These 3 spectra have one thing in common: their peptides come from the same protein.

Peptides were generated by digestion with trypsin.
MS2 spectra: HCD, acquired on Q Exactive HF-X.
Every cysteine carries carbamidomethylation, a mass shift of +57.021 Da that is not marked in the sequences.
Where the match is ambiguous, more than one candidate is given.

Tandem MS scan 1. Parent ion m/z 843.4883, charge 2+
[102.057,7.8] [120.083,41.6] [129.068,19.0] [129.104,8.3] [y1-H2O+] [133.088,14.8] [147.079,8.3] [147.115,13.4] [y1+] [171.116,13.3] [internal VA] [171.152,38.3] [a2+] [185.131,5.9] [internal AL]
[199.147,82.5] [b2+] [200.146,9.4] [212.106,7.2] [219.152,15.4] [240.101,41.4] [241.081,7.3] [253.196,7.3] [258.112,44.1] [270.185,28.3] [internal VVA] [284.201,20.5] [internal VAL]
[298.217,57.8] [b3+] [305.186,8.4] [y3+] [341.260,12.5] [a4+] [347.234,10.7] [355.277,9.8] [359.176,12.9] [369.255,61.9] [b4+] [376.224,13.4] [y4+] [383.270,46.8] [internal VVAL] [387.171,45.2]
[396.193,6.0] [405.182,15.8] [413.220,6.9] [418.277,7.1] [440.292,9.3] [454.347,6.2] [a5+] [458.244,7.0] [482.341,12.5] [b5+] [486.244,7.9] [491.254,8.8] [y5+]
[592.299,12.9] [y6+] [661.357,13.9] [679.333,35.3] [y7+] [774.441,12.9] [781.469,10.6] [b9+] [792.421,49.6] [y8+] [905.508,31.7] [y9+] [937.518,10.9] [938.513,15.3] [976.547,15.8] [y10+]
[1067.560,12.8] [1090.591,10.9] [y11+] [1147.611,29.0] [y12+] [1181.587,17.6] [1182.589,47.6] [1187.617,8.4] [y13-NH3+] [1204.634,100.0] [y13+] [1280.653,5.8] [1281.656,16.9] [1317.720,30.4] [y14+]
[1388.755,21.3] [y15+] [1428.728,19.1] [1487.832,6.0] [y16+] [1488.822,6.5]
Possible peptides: {"VVVALGGNAILSTDASAK": "very strong"}
Another precursor seems to contribute: EQFVDEYLNEASIK/2 at m/z 842.92, with b2+ 258.112, y3+ 347.234, b3+ 405.182, y6+ 661.357, y7+ 774.441, y8+ 937.518, y10+ 1181.587, y11+ 1280.653

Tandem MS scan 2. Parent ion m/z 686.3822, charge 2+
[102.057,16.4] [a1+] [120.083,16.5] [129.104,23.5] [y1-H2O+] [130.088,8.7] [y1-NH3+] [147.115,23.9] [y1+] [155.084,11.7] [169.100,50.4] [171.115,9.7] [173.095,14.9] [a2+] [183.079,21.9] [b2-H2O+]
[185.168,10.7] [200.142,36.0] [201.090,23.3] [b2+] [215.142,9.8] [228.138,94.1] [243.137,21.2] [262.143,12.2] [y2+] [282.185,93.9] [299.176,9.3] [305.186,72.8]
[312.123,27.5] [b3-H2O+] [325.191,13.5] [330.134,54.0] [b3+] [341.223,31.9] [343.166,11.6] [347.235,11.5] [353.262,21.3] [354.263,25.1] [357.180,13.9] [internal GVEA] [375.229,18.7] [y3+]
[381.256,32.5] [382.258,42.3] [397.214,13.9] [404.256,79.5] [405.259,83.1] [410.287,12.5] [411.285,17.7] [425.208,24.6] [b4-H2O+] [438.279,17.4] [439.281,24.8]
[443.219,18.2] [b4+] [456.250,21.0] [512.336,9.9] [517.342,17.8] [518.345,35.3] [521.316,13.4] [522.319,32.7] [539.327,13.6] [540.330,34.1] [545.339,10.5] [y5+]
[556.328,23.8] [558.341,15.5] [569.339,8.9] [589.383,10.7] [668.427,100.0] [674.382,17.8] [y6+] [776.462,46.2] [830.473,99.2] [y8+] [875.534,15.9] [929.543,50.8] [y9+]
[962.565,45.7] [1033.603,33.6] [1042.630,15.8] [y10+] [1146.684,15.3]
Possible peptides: {"EAELVGVEAVIDK": "very strong"}

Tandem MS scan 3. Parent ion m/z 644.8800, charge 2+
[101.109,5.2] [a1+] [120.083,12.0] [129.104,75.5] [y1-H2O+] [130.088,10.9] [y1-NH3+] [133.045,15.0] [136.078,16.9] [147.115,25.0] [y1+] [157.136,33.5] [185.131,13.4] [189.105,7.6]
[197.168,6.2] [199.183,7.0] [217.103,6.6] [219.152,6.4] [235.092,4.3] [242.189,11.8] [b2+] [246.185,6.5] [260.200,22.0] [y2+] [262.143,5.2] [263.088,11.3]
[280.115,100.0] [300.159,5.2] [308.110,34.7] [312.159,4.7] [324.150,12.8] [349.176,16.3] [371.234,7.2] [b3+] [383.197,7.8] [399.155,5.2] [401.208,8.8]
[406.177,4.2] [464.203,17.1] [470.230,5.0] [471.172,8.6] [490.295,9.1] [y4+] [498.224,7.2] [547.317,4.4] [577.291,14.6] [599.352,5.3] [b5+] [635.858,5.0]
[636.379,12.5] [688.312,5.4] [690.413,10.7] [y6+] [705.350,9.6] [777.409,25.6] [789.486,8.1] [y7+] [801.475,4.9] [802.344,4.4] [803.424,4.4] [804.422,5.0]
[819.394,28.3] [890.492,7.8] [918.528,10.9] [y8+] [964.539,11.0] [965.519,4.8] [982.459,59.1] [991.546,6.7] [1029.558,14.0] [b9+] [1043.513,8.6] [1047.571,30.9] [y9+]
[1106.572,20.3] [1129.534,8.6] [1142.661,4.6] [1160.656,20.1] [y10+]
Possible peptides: {"KLEEVTVTELK": "very strong"}
Another precursor seems to contribute: CFYNQLDSDK/2 at m/z 645.29, with y2+ 262.143, b2+ 308.110, y3+ 349.176, y4+ 464.203, y5+ 577.291, y6+ 705.350, y7+ 819.394, y8+ 982.459, y9+ 1129.534

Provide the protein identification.
Carbamate kinase (arcC, A0AAW8RBD1, Carnobacterium divergens).

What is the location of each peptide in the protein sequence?
VVVALGGNAILSTDASAK (6-23), EAELVGVEAVIDK (201-213), KLEEVTVTELK (249-259).

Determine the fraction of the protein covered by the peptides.
13% (42 of 314 residues).